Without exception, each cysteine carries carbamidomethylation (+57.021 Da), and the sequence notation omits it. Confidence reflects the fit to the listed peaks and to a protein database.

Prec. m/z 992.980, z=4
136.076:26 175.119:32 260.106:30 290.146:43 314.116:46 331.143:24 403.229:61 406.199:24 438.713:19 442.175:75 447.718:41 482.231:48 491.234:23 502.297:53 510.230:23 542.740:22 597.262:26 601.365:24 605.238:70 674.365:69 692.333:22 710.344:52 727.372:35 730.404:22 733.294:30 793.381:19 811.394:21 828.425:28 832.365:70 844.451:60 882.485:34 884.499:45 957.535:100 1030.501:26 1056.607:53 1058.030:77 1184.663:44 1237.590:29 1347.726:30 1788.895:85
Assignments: 175.119 -> y1 +R | 290.146 -> y2 +D | 403.229 -> y3 +I | 502.297 -> y4 +V | 601.365 -> y5 +V | 730.404 -> y6 +E | 844.451 -> y7 +N | 957.535 -> y8 +L | 1056.607 -> y9 +V | 1184.663 -> y10 +Q | 1347.726 -> y11 +Y | 674.365 -> y11++ | 1788.895 -> y15-NH3 | 260.106 -> MQ internal | 331.143 -> QAM internal | 136.076 -> Imm-Y
Proposed peptide: (ac)-AVHNGLGENGSQAAGLDMDVGKQAMQYQVLNEVVIDR
Reliability: 90%
PTMs: acetylation on the N-terminus
Matched intensity: 45%
Backbone bonds with an ion: 11 of 36
Species: Homo sapiens
Precursor neutral mass: 3967.891 Da

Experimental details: The sample under study is from Homo sapiens. The peptide ions were fragmented by HCD.